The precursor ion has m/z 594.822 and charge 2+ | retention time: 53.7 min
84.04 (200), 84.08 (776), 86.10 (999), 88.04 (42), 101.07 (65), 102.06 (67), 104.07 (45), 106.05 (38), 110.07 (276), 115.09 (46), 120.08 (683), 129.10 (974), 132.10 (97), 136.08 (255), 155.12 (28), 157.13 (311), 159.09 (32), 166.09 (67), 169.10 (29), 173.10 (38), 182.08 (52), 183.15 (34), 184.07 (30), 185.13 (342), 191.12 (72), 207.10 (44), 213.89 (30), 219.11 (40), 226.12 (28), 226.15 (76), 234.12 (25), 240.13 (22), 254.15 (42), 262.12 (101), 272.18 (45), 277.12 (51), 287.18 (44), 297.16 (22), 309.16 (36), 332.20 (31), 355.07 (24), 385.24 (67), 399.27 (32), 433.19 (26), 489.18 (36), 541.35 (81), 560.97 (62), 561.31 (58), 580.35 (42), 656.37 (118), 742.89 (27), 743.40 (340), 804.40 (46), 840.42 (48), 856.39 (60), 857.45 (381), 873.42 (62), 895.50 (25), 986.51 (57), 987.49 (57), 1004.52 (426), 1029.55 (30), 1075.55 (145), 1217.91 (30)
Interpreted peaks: 132.10 [y1+ +L]; 385.24 [y4+ +PGV]; 541.35 [y5+ +R]; 656.37 [y6+ +D]; 743.40 [y7+ +S]; 857.45 [y8+ +N]; 1004.52 [y9+ +F]; 1075.55 [y10+ +A]; 185.13 [b2+ +IA]; 332.20 [b3+ +F]; 804.40 [b7+]; 840.42 [y8-NH3+]; 986.51 [y9-H2O+]; 987.49 [y9-NH3+]; 157.13 [a2+]; 191.12 [int. AF-CO]; 219.11 [int. AF]; 234.12 [int. FN-CO]; 254.15 [int. PGV]; 262.12 [int. FN]; 86.10 [L/I immonium]; 88.04 [D immonium]; 120.08 [F immonium]
Assignment: IAFNSDRPGVL, probability 99%
PTMs: none
Calculated monoisotopic mass: 1187.6299 Da
Matched intensity: 53%
Bonds covered: 8 of 10
Protein: Coronin-7 (CORO7, P57737)
Order taken from the database: P8-V10

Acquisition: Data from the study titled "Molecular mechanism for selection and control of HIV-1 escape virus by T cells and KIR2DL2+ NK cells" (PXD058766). Species listed for the study: Homo sapiens and Human immunodeficiency virus 1. Conditions of this sample: strain: CD4.221-C*12:02; material: B lymphoblastoid cells; treatment: HIV-1 NL4-3 PolV472A infection; genotype: virus Pol V472A mutant; time: 3 days post infection; extract: HLA class I peptides (W6/32 immunoprecipitation); fraction: even fraction pool. Protease digestion: not performed. Which instrument? Q Exactive HF.